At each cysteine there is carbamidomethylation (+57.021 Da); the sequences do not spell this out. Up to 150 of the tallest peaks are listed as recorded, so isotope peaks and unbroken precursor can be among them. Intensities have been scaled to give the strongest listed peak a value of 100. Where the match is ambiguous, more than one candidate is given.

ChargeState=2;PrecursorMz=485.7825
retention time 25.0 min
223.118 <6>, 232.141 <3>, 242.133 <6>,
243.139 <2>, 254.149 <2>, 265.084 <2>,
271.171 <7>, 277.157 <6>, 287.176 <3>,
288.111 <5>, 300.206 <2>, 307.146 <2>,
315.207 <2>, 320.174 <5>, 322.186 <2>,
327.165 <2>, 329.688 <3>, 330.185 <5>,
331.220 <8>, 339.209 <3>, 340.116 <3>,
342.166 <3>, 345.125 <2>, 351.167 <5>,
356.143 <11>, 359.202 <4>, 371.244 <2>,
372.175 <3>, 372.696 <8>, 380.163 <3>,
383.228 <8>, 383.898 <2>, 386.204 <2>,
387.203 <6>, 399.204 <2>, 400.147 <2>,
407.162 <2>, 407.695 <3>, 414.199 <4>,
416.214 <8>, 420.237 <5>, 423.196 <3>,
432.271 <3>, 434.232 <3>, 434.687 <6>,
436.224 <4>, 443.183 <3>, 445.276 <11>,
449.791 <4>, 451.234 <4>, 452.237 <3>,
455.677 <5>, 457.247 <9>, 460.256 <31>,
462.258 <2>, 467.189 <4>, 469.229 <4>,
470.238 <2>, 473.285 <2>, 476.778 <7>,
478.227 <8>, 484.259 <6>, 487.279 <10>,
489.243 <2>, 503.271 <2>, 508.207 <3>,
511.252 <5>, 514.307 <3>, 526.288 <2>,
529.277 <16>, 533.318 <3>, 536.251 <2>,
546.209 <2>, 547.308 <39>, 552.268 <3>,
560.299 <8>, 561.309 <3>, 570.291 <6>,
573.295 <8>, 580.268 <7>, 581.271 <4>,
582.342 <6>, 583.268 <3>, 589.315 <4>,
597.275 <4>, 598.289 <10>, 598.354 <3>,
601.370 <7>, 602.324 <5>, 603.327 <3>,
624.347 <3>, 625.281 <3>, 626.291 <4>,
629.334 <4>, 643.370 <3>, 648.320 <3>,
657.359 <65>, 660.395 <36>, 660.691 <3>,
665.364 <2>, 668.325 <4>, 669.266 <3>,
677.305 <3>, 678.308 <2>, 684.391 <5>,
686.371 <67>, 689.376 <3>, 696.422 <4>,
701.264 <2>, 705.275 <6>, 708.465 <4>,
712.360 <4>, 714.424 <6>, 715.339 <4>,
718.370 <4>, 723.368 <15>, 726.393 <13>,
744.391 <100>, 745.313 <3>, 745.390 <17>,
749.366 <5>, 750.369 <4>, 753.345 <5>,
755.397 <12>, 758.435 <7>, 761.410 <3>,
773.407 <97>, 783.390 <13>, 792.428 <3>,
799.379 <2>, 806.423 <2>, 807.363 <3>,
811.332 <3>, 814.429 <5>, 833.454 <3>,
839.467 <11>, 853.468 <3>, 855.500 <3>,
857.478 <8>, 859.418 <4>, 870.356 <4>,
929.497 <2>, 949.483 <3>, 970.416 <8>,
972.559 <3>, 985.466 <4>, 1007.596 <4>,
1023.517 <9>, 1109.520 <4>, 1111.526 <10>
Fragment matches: 445.276 is y5, 560.299 is y6 +D, 657.359 is y7 +P, 744.391 is y8 +S, 372.696 is y8 2+, 857.478 is y9 +I, 526.288 is b5, 320.174 is y7-H2O 2+, 726.393 is y8-H2O, 839.467 is y9-H2O, 420.237 is y9-H2O 2+, 476.778 is parent-H2O 2+, 511.252 is int. PDGGAL, 745.390 is y8 isotope
Peptide: LISPDGGALK [high]
PTMs: none | Backbone bonds with an ion: 5 of 9 | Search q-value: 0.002 | Measured neutral mass: 969.550 Da | Stretches of unproven order: G6-K10

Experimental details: Sampled organism(s): Flavobacterium johnsoniae. Cleaved with trypsin. Acquisition was done on timsTOF Pro.